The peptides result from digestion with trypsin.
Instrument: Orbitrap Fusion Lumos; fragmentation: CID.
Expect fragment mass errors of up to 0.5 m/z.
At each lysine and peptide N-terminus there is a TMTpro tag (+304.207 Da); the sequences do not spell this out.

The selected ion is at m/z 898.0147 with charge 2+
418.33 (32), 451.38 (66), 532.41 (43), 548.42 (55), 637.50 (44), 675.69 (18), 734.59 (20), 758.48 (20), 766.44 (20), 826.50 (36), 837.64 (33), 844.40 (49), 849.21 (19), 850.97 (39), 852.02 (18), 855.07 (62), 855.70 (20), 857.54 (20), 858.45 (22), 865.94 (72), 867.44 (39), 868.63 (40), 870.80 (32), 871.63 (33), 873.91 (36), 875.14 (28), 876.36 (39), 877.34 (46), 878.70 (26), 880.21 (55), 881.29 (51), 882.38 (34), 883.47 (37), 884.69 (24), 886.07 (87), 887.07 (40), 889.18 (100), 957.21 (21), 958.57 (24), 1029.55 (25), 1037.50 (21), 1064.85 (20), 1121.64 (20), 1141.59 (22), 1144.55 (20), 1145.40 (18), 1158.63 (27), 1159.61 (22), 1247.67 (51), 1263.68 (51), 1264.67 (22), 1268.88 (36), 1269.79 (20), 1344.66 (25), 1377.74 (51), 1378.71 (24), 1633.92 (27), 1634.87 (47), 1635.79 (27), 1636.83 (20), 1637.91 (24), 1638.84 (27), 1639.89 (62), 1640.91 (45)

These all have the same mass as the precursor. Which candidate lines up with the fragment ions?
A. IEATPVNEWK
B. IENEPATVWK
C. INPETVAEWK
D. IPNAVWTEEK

Select C (INPETVAEWK). b and y ions matched: 9 for A, 9 for B, 14 for C and 5 for D.

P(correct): 99%
Assignments:
418.33	b1
451.38	y1
532.41	b2
637.50	y2
758.48	b4
766.44	y3
837.64	y4
889.18	p-H2O^2
958.57	b6
1029.55	b7
1037.50	y6
1141.59	b8-NH3
1158.63	b8
1159.61	b8 isotope
1263.68	y8
1264.67	y8 isotope
1344.66	b9
1377.74	y9
1378.71	y9 isotope